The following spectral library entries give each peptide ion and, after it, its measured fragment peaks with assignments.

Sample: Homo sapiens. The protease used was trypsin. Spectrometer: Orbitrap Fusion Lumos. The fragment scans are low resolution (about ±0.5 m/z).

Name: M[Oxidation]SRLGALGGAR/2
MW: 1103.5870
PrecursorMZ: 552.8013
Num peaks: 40
129.01 92
130.02 43
135.98 123
147.03 55
157.03 71 y1-H2O
175.07 203 y1
185.09 52
199.08 37
213.02 57
214.03 41
230.05 45
235.00 49 b2
258.08 101
270.94 38
342.05 41 y4-H2O
394.04 43
420.10 44
438.16 213
439.16 97
456.18 38 y5-NH3
473.19 66 y5
481.79 168
490.76 53
491.89 38
494.94 135
495.68 83
503.92 999
504.86 205
512.83 506
513.83 107
535.16 36
536.06 44
543.84 100 precursor-H2O²⁺
561.41 46
569.24 256
570.16 120
719.22 39
749.27 116
750.24 67
850.26 39
Match probability: 0.95

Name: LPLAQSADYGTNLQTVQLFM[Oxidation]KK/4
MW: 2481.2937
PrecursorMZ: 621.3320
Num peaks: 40
129.08 328 y1-H2O
130.07 203
135.95 999 immonium Y
147.01 224 y1
183.06 329 a2
187.11 289
200.10 195
201.05 239
211.04 293 b2
216.99 240
251.06 242
282.06 202
296.36 235
297.19 195
395.12 219 b4
422.18 332 y3
470.21 272
493.11 308
497.08 199
505.31 243 b5-H2O
523.20 280 b5
549.16 205
558.19 242
561.10 223
564.17 275
569.24 300 y4
604.10 246
610.25 259 b6
612.45 213
613.32 310
624.14 255
663.33 197 b7-H2O
683.15 289 y11²⁺
746.28 216
753.51 259 y13-H2O²⁺
762.38 203 y13²⁺
796.24 625 b8
810.31 302 y6
830.82 205
1010.37 193 y8
Match probability: 0.99